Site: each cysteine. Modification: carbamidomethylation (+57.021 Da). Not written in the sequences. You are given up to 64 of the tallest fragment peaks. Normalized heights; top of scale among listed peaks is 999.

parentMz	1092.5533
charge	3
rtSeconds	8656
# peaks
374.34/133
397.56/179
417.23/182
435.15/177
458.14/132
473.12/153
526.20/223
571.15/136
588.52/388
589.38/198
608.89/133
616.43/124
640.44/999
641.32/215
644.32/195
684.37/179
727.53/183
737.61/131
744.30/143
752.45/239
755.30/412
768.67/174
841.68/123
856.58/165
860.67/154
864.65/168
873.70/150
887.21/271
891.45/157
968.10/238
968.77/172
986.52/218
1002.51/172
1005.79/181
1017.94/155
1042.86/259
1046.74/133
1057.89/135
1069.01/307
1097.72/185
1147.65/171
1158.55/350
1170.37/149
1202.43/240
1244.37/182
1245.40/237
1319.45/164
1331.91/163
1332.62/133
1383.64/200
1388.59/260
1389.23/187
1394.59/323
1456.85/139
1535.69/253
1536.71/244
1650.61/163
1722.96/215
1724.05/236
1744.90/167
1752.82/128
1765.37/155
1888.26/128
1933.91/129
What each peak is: 640.44 y6+, 755.30 y7+ +D, 1244.37 y12+, 1388.59 y14+ +GS, 1535.69 y15+ +F, 768.67 y15++, 1933.91 y18+ +REI, 1202.43 y23++, 1456.85 y28++, 986.52 b9+, 1722.96 b16-H2O+, 641.32 y6+ M+1, 1536.71 y15+ M+1, 1724.05 b16-H2O+ M+1
Peptide: EAYQNPGILAAVDREIFGSSDTDADPVAVVR
Assignment confidence: highly likely, 90%
Also possible: n/a
Mods: none
Theoretical neutral mass: 3274.6106 Da
Bond coverage: 9 of 30
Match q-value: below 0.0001
Source protein: tRNA-dihydrouridine(20/20a) synthase (dusA, Q8X5V6)
Order not fixed by the main ion series: E1-Y3, Q4-I8, A10-D13, R14-I16, G18-S19, S20-A24, P26-R31

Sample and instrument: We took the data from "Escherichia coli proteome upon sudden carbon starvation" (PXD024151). The sample was taken from Escherichia coli. Sample conditions: material: cells. For digestion, trypsin was used. The fragmentation method was CID, and the measurements were made on LTQ Orbitrap Elite. Expect fragment mass errors of up to 0.5 m/z.